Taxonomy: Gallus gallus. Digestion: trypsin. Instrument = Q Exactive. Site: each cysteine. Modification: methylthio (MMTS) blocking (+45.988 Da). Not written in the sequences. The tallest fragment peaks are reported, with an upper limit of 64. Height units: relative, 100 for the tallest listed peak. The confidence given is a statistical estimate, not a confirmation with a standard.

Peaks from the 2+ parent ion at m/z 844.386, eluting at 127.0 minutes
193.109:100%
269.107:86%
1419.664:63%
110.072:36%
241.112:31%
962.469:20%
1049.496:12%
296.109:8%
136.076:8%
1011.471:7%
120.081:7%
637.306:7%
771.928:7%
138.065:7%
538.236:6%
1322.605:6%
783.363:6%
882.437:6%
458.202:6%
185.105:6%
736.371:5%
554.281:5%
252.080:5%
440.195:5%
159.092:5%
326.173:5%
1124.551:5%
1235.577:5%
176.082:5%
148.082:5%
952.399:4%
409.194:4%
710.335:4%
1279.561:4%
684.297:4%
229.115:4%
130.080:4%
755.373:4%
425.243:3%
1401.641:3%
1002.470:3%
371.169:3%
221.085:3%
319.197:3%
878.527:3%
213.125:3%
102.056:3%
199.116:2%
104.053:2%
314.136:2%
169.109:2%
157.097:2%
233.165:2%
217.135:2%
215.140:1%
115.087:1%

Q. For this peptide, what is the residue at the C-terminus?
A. K, that is, lysine.

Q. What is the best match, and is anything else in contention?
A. HMPSWSPEVVELCK
Probability: 99%
Runners-up: none in contention

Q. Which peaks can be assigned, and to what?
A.
102.06,imm(E)
104.05,imm(M)
110.07,imm(H)
159.09,imm(W)
241.11,a2
269.11,b2
296.11,y2
314.14,int(SPE)
326.17,int(PEV)
371.17,int(PSW)
409.19,y3
458.20,int(PSWS)
538.24,y4
554.28,int(PEVVE)
637.31,y5
684.30,int(PSWSPE)
710.34,y12^2+
736.37,y6
952.40,b8
962.47,y8
1049.50,y9
1235.58,y10
1322.61,y11
1401.64,y12-H2O
1419.66,y12

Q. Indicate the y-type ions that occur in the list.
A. y2, y3, y4, y5, y6, y8, y9, y10, y11 and y12.

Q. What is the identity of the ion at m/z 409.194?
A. The peak at m/z 409.194 is the ion y3, which here means the last 3 residues (LCK), charge 1+.

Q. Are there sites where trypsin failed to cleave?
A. Missed sites: 0.